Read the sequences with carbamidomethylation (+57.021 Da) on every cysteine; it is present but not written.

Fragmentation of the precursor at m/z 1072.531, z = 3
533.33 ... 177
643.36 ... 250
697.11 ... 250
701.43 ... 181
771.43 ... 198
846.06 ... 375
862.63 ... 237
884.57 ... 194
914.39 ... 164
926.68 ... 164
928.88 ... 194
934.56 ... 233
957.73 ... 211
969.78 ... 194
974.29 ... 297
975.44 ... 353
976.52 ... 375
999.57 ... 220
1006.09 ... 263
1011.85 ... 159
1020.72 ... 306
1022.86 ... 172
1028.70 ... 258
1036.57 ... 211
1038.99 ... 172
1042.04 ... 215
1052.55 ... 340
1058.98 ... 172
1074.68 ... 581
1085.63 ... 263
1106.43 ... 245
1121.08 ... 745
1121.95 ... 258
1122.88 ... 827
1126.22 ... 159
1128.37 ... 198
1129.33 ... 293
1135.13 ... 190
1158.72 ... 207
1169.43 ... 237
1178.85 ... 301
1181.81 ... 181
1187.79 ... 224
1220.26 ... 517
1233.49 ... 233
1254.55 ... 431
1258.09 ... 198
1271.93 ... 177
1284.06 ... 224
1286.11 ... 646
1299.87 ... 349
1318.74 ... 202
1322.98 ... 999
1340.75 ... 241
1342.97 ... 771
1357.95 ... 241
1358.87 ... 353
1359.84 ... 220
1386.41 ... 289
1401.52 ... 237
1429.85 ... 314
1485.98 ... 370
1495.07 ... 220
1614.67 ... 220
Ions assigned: none
Best match: no peptide assigned
Neutral mass: 3214.571 Da

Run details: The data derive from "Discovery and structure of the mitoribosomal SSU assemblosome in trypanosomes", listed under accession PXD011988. The sample derives from Trypanosoma brucei brucei TREU927. Experimental condition: strain: TREU927; material: affinity-purified mitoribosomal small subunit assembly intermediate. The peptides come from proteins digested with trypsin. Instrument used: LTQ Orbitrap Elite. Low-resolution MS/MS; allow 0.5 m/z on fragment masses.